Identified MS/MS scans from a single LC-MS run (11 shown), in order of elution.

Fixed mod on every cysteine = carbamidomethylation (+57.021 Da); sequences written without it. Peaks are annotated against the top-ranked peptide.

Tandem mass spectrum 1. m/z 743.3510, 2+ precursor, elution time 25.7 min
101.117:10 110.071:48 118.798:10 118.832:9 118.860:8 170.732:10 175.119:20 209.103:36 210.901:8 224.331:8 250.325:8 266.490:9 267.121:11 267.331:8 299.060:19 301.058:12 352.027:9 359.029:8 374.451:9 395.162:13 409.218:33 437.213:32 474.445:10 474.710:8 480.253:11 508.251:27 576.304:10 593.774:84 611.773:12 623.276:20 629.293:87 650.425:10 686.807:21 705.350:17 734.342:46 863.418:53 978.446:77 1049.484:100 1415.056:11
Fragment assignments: y11 = 1049.48, y13^2 = 629.29, y12^2 = 593.77, y10 = 978.45, y9 = 863.42, imm H = 110.07, prec-18^2 = 734.34, int AH = 209.10, a4 = 409.22, b4 = 437.21, b5 = 508.25, y14^2 = 686.81, y1 = 175.12, b6 = 623.28, y7 = 705.35, a5 = 480.25, y6 = 576.30
Leading candidate: LDAHAN[Deamidated]GTESGVASR
Probability correct: 99%

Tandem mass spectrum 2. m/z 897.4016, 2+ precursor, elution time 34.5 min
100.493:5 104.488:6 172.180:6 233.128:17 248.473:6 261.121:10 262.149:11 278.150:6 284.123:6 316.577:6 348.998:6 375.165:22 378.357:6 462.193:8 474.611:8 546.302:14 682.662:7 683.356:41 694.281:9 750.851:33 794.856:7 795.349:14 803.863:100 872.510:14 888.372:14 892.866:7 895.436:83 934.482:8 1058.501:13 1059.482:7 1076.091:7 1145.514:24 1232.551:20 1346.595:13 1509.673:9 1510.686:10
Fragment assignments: y14^2 = 803.86, y8 = 895.44, y6 = 683.36, y10 = 1145.51, int PYN = 375.17, y11 = 1232.55, int PY-28 = 233.13, prec-17^2 = 888.37, y5 = 546.30, y14-17^2 = 795.35, y9 = 1058.50, y12 = 1346.60, y2 = 262.15, int PY = 261.12, y13 13C = 1510.69, y13 = 1509.67, int PYNS = 462.19, y14-18^2 = 794.86, b3 = 284.12
Leading candidate: GEPYNSSYPDHGQVSR as its M+1 isotope
Probability correct: 99%

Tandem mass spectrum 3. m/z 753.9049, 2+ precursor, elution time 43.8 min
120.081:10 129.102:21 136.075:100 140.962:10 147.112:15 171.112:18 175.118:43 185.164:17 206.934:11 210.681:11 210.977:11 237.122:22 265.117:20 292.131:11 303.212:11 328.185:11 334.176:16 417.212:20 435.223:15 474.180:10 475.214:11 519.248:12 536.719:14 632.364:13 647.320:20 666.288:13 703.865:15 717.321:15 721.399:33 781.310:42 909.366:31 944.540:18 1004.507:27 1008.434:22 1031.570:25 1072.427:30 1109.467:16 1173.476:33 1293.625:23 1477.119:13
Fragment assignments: y1 = 175.12, prec-64^2 = 721.40, y9 = 1031.57, y11 = 1293.63, y11^2 = 647.32, y8 = 944.54, a2 = 185.16, y12^2 = 703.87, y5 = 632.36, y2 = 303.21, b3 = 328.19, b4 = 475.21
Leading candidate: VLDM[Oxidation]SAQLETVKR as its M+1 isotope
Probability correct: 99%

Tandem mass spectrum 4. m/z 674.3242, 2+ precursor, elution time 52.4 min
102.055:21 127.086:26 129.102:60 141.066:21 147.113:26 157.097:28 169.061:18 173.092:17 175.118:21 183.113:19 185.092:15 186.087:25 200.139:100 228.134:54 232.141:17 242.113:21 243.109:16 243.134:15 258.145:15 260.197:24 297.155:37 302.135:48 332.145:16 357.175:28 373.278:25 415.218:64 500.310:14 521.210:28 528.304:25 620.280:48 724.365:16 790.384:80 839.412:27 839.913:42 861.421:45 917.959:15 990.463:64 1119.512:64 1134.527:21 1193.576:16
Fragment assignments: a2 = 200.14, y7 = 790.38, y9 = 990.46, y10 = 1119.51, b2 = 228.13, y5 = 620.28, y8 = 861.42, y4 = 521.21, b3 = 357.18, y1 = 175.12, imm E = 102.06, y2 = 232.14, int LE = 243.13
Leading candidate: NLEEAGIVCEGR as its M+1 isotope
Probability correct: 99%

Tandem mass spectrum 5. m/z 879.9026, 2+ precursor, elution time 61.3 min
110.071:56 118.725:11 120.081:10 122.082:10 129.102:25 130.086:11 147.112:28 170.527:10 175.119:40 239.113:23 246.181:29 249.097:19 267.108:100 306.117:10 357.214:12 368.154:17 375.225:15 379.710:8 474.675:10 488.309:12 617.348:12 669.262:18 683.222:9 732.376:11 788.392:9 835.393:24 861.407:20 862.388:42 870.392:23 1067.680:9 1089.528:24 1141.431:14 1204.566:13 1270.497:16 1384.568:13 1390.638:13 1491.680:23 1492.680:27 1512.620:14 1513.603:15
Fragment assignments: b2 = 267.11, imm H = 110.07, y2 = 246.18, y1 = 147.11, y13 13C = 1492.68, y1-18 = 129.10, y10 = 1089.53, y13 = 1491.68, a2 = 239.11, prec-18^2 = 870.39, b2-18 = 249.10, b5 = 669.26, b3 = 368.15, b11 = 1270.50, y3 = 375.23, b13 = 1512.62, y12 = 1390.64, y11 = 1204.57, y3-18 = 357.21, y4 = 488.31, y5 = 617.35, y6 = 732.38, y1-17 = 130.09
Leading candidate: HETWDGNSVDEIEVK as its M+1 isotope
Probability correct: 99%

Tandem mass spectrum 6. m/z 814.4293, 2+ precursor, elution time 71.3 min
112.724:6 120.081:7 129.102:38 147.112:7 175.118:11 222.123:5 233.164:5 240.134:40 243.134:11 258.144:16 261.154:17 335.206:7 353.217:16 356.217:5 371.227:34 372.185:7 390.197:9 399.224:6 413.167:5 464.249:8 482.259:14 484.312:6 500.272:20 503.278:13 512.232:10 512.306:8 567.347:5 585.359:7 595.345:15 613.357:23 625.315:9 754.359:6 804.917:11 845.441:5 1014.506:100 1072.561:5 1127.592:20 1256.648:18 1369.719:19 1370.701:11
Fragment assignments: y9 = 1014.51, b2-18 = 240.13, y1-18 = 129.10, b3 = 371.23, b5 = 613.36, b4 = 500.27, y10 = 1127.59, y12 = 1369.72, y11 = 1256.65, y2 = 261.15, b2 = 258.14, b3-18 = 353.22, b5-18 = 595.35, b4-18 = 482.26, y4 = 503.28, int LE = 243.13, prec-18^2 = 804.92, int PDEAV = 512.23, y3 = 390.20, int PDEAVI = 625.32, y1 = 147.11, y3-18 = 372.19, a5 = 585.36, int KLEI = 484.31, int PDEA = 413.17, int LEI = 356.22
Leading candidate: EKLEIPDEAVIENK as its M+1 isotope
Probability correct: 90%

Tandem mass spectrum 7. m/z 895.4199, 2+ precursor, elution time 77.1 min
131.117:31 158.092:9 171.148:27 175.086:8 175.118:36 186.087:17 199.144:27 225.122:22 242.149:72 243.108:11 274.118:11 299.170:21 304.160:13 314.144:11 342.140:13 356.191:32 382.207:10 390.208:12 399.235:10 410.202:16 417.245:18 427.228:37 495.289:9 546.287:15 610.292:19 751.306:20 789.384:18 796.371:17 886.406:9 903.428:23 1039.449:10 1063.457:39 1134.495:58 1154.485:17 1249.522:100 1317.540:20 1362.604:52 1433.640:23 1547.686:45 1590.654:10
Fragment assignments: y10 = 1249.52, b2 = 242.15, y9 = 1134.50, y11 = 1362.60, y13 = 1547.69, y8 = 1063.46, b4 = 427.23, y1 = 175.12, b3 = 356.19, y12 = 1433.64, y7 = 903.43, b2-17 = 225.12, int NAL = 299.17, y6 = 789.38, y3 = 417.25, int NA = 186.09, b4-17 = 410.20, y4 = 546.29, y2 = 304.16, int QN = 243.11, int QNA = 314.14, y3-18 = 399.24, b10-18 = 1039.45, b8 = 886.41, y1-17 = 158.09
Leading candidate: LQNALDACNGWELER as its M+1 isotope
Probability correct: 99%

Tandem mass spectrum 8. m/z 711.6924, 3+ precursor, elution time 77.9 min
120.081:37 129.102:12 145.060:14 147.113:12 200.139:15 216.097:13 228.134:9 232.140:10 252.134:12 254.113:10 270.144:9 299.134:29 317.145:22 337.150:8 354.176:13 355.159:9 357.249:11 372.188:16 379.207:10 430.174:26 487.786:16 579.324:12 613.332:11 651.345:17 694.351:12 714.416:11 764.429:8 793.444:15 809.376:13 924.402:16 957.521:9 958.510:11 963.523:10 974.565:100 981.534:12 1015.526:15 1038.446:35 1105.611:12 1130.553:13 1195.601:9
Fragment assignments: imm F = 120.08, y9 = 1038.45, y8 = 924.40, y7 = 809.38, y5 = 579.32, b10 = 981.53, int PAT-18 = 252.13, y6 = 694.35, b6 = 613.33, b10-18 = 963.52, y2 = 232.14, y3 = 379.21, int PAT = 270.14
Leading candidate: KLDAGQVPATINDDDSLFGR as its M+1 isotope
Probability correct: 90%

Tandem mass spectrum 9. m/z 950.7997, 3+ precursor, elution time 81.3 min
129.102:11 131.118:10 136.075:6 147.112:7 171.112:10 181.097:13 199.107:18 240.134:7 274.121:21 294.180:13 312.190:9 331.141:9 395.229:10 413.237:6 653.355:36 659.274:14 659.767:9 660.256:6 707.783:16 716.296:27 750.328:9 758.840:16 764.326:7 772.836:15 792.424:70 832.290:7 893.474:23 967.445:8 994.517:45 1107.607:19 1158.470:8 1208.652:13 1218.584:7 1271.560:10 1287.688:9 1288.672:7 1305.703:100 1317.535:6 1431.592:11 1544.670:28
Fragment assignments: y12 = 1305.70, y7 = 792.42, y9 = 994.52, y12^2 = 653.36, b13 = 1544.67, b12^2 = 716.30, y8 = 893.47, b2 = 274.12, y10 = 1107.61, int PT = 199.11, b12-17^2 = 707.78, b13^2 = 772.84, b11^2 = 659.27, y11 = 1208.65, int PT-18 = 181.10, int IPT-18 = 294.18, b12 = 1431.59, y1-18 = 129.10, int GL = 171.11, b3 = 331.14, y12-18 = 1287.69, int IPT = 312.19, b13-17^2 = 764.33, y12-17 = 1288.67, b7 = 832.29, y1 = 147.11, b11 = 1317.54, imm Y = 136.08, int PTIT = 413.24
Leading candidate: LCGPDCEKELDNIPTITTPSGLQYK as its M+1 isotope
Probability correct: 99%

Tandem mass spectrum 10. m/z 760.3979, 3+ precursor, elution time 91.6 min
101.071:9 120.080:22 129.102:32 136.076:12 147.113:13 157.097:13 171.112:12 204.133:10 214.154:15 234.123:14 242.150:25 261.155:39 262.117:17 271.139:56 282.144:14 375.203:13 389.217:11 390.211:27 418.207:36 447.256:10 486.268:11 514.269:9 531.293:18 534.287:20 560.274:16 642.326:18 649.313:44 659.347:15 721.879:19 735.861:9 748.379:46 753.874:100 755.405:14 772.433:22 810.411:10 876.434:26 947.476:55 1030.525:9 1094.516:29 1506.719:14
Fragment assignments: y15^2 = 753.87, b3 = 271.14, y10 = 947.48, y8 = 748.38, y7 = 649.31, y3 = 261.16, b4 = 418.21, a2 = 129.10, y11 = 1094.52, a4 = 390.21, y9 = 876.43, int IQ = 242.15, imm F = 120.08, b7 = 772.43, y6 = 534.29, y15-64^2 = 721.88, b6-17 = 642.33, b5 = 531.29, int NF = 262.12, int PTTLM[Oxidation] = 560.27, int IQ-28 = 214.15, b6 = 659.35, int NF-28 = 234.12, b7-17 = 755.41, int NFI = 375.20, y1 = 147.11, b2 = 157.10, int FIQ = 389.22, y2 = 204.13, y16^2 = 810.41, y5 = 447.26, imm Q = 101.07, b5-17 = 514.27
Leading candidate: GVNFIQIPTTLM[Oxidation]AQVDSSVGGK as its M+1 isotope
Probability correct: 99%

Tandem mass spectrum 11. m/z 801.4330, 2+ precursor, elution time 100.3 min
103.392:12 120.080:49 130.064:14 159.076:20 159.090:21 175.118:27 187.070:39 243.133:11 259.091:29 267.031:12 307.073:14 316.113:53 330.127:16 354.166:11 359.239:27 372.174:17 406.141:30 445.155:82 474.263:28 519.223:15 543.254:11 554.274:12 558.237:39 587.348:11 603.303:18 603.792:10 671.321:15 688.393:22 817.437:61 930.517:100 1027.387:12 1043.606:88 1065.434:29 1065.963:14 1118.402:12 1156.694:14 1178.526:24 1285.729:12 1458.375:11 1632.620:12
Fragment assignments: y8 = 930.52, y9 = 1043.61, b4 = 445.16, y7 = 817.44, b3 = 316.11, b2 = 187.07, b5 = 558.24, int EE = 259.09, y4 = 474.26, y3 = 359.24, y1 = 175.12, y6 = 688.39, a2 = 159.08, int EEI = 372.17, int AEE = 330.13, b6 = 671.32, y10 = 1156.69, y11 = 1285.73, y5 = 587.35, int EI = 243.13, int EEI-18 = 354.17
Leading candidate: DAEEILIETLDALR as its M+1 isotope
Probability correct: 90%

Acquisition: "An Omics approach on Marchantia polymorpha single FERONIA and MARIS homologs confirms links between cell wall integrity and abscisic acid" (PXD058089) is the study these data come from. Sample organism: Marchantia polymorpha. Conditions of this sample: run type: fraction series; material: thallus with rhizoids; pooled conditions: Tak-1, Tak-2, Mpfer-1, Mpmri-1; extract: strong cation exchange fractionation; fraction: SCX fraction 6. Enzyme used for proteolysis: trypsin. The measurements used Q Exactive Plus as the mass spectrometer and HCD for fragmentation.